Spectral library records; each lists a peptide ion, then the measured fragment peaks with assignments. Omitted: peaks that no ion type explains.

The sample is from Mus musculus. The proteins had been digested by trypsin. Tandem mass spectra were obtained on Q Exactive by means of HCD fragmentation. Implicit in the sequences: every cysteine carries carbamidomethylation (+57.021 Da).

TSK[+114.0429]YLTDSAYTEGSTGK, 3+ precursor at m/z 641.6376
136.076 100 imm Y
147.113 8 y1
161.091 7 a2
189.086 13 b2
305.182 11 y3
449.234 40 y5
578.278 28 y6
679.325 83 y7
842.388 73 y8
913.424 15 y9
1000.458 10 y10
Reliability: 0.99

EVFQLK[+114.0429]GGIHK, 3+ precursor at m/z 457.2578
101.071 10 imm Q
102.055 12 a1
110.071 17 imm H
115.050 10 int. GG
120.081 100 imm F
129.102 21 y1-H2O
130.086 8 y1-NH3
147.113 19 y1
201.123 44 a2
211.107 9 b2-H2O
229.118 6 b2
266.161 7 y2-H2O
276.134 34 int. FQ
284.172 13 y2
358.175 11 b3-H2O
365.192 7 int. GGIH
375.202 6 int. VFQ
377.221 16 y6^2+
433.764 20 y7^2+
454.275 5 y4
486.233 7 b4-H2O
489.281 20 y8-NH3^2+
497.794 4 y8^2+
511.297 36 y5
571.325 14 y9^2+
753.438 11 y6
866.522 14 y7
Reliability: 0.99

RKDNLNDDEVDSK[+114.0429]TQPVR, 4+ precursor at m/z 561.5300
175.119 36 y1
371.240 100 y3
428.717 17 b7^2+
486.232 6 b8^2+
499.298 33 y4
542.243 9 b9-NH3^2+
550.752 21 b9^2+
591.771 5 b10-NH3^2+
600.349 67 y5
627.356 5 b5
657.797 34 b11^2+
1044.546 11 y8
Reliability: 0.99

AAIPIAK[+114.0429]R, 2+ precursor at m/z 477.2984
70.066 21 imm P
86.097 100 imm L/I
115.087 4 a2
143.081 8 b2
175.119 8 y1
183.149 13 int. IP-CO
211.144 8 int. IP
256.165 2 b3
349.718 59 y5^2+
406.262 3 y6^2+
417.253 1 y2
488.293 18 y3
601.378 8 y4
681.399 1 y5-NH3
698.430 67 y5
Reliability: 0.99